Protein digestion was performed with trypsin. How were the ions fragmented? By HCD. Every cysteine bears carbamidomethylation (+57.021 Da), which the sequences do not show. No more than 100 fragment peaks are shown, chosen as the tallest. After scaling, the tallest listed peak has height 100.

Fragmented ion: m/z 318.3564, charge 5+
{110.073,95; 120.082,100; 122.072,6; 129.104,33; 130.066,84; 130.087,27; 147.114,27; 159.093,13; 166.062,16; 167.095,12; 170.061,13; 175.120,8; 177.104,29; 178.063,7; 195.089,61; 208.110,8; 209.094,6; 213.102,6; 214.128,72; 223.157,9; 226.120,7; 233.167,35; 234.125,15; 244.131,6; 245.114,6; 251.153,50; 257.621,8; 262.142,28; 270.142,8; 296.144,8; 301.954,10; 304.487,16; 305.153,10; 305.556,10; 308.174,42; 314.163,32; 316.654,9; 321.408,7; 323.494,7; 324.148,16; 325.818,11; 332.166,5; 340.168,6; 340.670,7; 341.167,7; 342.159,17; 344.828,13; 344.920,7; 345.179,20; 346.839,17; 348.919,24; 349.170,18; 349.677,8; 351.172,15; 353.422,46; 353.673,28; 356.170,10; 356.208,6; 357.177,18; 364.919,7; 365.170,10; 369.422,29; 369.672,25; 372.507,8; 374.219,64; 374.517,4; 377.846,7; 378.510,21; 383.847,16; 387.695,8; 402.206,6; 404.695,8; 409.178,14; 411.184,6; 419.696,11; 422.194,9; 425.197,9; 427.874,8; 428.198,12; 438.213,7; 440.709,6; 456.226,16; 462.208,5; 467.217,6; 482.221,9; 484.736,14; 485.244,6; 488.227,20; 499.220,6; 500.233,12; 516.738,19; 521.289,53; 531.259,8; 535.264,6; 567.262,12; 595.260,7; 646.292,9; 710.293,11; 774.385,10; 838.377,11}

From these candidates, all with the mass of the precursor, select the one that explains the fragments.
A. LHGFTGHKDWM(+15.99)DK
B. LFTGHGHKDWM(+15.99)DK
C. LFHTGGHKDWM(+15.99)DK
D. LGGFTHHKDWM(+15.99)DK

A, LHGFTGHKDWM(+15.99)DK. Ion matches (b and y): 15 for A, 11 for B, 11 for C and 9 for D.

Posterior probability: 99%
Explained peaks:
110.073,imm(H)
120.082,imm(F)
129.104,y1-H2O
130.087,y1-NH3
147.114,y1
159.093,imm(W)
223.157,a2
244.131,y2-H2O
245.114,y2-NH3
251.153,b2
262.142,y2
305.556,precursor-CH4SO 5+
308.174,b3
325.818,y7 3+
342.159,internal-HGF
344.828,y8 3+
345.179,y3-CH4SO
378.510,y9 3+
387.695,y6-CH4SO 2+
409.178,y3
411.184,y6-NH3 2+
419.696,y6 2+
438.213,internal-GHKD
456.226,y7-CH4SO 2+
484.736,y8-CH4SO 2+
488.227,y7 2+
516.738,y8 2+
531.259,y4-CH4SO
535.264,y9-CH4SO 2+
567.262,y9 2+
595.260,y4
646.292,y5-CH4SO
710.293,y5
774.385,y6-CH4SO
838.377,y6